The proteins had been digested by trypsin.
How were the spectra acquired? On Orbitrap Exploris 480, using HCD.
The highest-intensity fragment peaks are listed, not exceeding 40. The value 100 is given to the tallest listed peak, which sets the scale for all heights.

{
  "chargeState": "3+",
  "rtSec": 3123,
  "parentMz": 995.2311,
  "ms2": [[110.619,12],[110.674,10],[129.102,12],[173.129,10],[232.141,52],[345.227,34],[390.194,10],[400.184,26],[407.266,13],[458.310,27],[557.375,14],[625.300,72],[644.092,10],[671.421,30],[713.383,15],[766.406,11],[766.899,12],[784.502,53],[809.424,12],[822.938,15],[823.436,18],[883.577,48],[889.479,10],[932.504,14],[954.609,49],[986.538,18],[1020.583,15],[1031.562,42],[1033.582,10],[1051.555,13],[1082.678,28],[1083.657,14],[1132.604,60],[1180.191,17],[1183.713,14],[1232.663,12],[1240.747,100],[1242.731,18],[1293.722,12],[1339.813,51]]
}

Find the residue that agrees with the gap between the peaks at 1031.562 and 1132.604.
The residue matching the gap of 101.042 is threonine (T), residue mass 101.048.

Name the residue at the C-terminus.
Residue: arginine (R).

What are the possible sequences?
KEFGYPPLVTPSSQIVGTQAVLNVLLGR (very strong)

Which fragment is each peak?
[(232.141, "y2"), (345.227, "y3"), (458.310, "y4"), (557.375, "y5"), (671.421, "y6"), (784.502, "y7"), (883.577, "y8"), (954.609, "y9"), (1082.678, "y10"), (1183.713, "y11"), (1240.747, "y12"), (1339.813, "y13"), (1180.191, "y23 2+"), (625.300, "b5"), (932.504, "b8"), (1031.562, "b9"), (1132.604, "b10"), (766.406, "b14 2+"), (822.938, "b15 2+"), (400.184, "int. PSSQ"), (407.266, "int. PPLV"), (823.436, "b15 2+ 13C")]

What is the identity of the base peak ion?
The ion observed at m/z 1240.747 is y12. It represents the last 12 residues (GTQAVLNVLLGR), charge 1+.